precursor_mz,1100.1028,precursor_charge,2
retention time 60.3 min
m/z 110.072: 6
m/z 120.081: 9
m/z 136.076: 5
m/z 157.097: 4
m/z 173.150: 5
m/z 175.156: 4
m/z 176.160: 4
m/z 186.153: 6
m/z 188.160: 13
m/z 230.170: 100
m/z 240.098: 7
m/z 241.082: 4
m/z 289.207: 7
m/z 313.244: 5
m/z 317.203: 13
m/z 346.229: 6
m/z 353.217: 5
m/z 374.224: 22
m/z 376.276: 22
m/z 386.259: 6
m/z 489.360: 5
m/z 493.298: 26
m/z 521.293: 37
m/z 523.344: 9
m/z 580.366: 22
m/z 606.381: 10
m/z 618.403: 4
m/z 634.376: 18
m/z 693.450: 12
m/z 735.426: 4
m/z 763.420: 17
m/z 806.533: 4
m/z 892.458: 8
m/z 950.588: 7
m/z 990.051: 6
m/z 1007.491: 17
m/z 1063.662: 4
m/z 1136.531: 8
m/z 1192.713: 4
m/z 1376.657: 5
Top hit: [TMT6plex]-SGFIEEDELGSILK[TMT6plex]GF
How sure: almost certain, 98%
PTMs: a TMT 6/10/11-plex tag on the N-terminus and a TMT 6/10/11-plex tag on K14
Molecular formula: C95[13C]8H161N19[15N]2O31
Explained intensity: 74%
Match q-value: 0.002
Organism: Mus musculus
Order not fixed by the main ion series: G10-S11, K14-F16
Assignments: 230.17 is tag ion; 521.29 is b3; 493.30 is a3; 374.22 is b2; 580.37 is y3; 634.38 is b4; 1007.49 is b7; 763.42 is b5; 317.20 is b1; 693.45 is y4; 606.38 is a4; 120.08 is immonium F; 1136.53 is b8; 892.46 is b6; 289.21 is a1; 950.59 is y7; 346.23 is a2; 1192.71 is y9; 1063.66 is y8; 735.43 is a5; 806.53 is y5

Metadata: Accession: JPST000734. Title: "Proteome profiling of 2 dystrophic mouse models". Material from Mus musculus was analysed. Digestion was done with trypsin. MS instrument: Q Exactive | fragmentation: HCD.